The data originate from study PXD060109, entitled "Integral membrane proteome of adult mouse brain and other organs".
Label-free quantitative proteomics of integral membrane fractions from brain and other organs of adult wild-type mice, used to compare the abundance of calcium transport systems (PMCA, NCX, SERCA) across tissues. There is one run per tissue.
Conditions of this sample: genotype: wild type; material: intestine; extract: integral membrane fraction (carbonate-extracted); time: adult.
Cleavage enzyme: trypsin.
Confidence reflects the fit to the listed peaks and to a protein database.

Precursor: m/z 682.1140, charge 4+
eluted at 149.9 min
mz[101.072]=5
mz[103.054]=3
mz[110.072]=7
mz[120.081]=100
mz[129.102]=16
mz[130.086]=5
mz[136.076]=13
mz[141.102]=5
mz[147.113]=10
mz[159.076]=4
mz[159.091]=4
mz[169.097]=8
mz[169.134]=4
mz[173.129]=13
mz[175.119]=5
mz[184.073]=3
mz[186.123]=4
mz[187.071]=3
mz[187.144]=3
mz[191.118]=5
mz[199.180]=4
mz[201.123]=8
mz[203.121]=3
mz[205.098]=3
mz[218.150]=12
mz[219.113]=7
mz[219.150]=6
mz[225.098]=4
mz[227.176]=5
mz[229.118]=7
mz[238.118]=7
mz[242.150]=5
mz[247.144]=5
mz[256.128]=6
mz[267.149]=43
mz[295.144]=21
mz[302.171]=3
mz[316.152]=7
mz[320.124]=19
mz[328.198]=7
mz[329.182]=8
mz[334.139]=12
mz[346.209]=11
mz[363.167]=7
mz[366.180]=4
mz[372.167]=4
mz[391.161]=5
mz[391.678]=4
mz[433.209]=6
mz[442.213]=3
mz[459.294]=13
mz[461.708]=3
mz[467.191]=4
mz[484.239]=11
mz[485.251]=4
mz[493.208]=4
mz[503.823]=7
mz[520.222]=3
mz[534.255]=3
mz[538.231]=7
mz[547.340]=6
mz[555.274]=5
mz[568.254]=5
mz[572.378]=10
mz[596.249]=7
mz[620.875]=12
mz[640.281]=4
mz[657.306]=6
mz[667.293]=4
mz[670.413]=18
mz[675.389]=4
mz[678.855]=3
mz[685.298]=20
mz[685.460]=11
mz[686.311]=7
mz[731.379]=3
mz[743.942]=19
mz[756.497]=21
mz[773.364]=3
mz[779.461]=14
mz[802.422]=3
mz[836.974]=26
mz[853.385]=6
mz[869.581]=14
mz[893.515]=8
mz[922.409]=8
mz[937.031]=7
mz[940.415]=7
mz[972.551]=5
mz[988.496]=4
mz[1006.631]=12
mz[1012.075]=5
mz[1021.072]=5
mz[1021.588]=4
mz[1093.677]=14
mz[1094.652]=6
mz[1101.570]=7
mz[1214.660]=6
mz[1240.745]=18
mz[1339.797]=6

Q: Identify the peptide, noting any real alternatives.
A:
#1 FFFGDAPASLDAFVFSHLALLLQAK | 99%

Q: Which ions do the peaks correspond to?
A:
101.072	Imm-Q
110.072	Imm-H
120.081	Imm-F
129.102	y(1)-H2O
130.086	y(1)-NH3
141.102	int(AP-CO)
147.113	y(1)
159.076	int(AS)
169.097	int(AP)
187.071	int(DA)
191.118	int(AF-CO)
199.180	int(LL-CO)
201.123	y(2)-NH3
205.098	int(FG)
218.150	y(2)
219.113	int(AF)
219.150	int(FV-CO)
225.098	int(SH)
227.176	int(LL)
229.118	int(LD)
238.118	int(PAS-H2O)
242.150	int(LQ)
247.144	int(FV)
256.128	int(PAS)
267.149	a(2)
295.144	b(2)
316.152	int(SLD)
320.124	int(FGD)
328.198	y(3)-H2O
329.182	y(3)-NH3
334.139	int(DAF)
346.209	y(3)
372.167	int(FSH)
391.161	int(FGDA)
433.209	int(DAFV)
442.213	b(3)
459.294	y(4)
467.191	int(FFGD)
484.239	int(PASLD)
485.251	int(FSHL)
503.823	y(9) 2+
547.340	y(10) 2+
555.274	int(PASLDA)
572.378	y(5)
596.249	b(5)-H2O
620.875	y(11) 2+
657.306	a(6)
667.293	b(6)-H2O
670.413	y(12) 2+
685.298	b(6)
685.460	y(6)
743.942	y(13) 2+
756.497	y(7)
779.461	y(14) 2+
836.974	y(15) 2+
853.385	b(8)
869.581	y(8)
893.515	y(16) 2+
922.409	b(9)-H2O
937.031	y(17) 2+
940.415	b(9)
972.551	y(18) 2+
1006.631	y(9)
1012.075	y(19)-H2O 2+
1021.072	y(19) 2+
1093.677	y(10)
1240.745	y(11)
1339.797	y(12)

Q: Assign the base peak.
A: The annotation at m/z 120.081 is Imm-F, which stands for the immonium ion of phenylalanine.